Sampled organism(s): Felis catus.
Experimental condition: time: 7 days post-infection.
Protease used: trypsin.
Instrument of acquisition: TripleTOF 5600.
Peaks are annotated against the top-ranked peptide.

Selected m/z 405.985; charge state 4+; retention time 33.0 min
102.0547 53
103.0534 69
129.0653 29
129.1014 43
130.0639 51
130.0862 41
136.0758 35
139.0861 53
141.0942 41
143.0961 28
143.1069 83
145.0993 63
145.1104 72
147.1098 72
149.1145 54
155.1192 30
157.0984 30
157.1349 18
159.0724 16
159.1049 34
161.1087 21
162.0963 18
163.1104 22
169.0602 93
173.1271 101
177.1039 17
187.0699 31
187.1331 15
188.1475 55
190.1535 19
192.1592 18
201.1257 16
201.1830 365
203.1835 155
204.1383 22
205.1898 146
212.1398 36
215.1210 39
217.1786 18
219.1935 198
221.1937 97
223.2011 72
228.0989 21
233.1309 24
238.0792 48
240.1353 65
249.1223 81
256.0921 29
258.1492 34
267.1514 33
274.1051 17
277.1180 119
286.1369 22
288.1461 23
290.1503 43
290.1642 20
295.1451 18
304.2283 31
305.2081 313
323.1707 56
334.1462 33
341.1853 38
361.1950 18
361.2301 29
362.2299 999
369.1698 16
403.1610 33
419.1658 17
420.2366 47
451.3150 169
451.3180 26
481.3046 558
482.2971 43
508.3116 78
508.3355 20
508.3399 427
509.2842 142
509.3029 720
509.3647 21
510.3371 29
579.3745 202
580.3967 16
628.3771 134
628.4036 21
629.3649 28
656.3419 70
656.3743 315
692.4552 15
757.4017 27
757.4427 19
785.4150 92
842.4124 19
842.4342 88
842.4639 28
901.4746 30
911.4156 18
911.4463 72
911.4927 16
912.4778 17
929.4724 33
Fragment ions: 362.2299 is b1; 509.3029 is b2; 481.3046 is a2; 508.3399 is y2; 656.3743 is b3; 579.3745 is y3; 628.3771 is a3; 277.1180 is int. FE; 169.0602 is int. EG-H2O; 785.4150 is b4; 842.4342 is b5; 249.1223 is int. FE-CO; 911.4463 is b6-H2O; 102.0547 is E immonium; 267.1514 is int. FF-CO; 929.4724 is b6; 187.0699 is int. EG; 901.4746 is a6; 129.0653 is int. AG; 256.0921 is int. EGS-H2O; 451.3180 is y1; 295.1451 is int. FF; 274.1051 is int. EGS; 692.4552 is y4
Assignment: [+304.2054]-GFFEGSIAGK[+304.2054] (prob. 99%)
Molecular formula: C61[13C]14H117N17[15N]2O20 | Monoisotopic mass: 1619.9133 Da | Intensity explained: 51% | Bond coverage: 9 of 9 | Species: Felis catus | Measured neutral mass: 1619.911 Da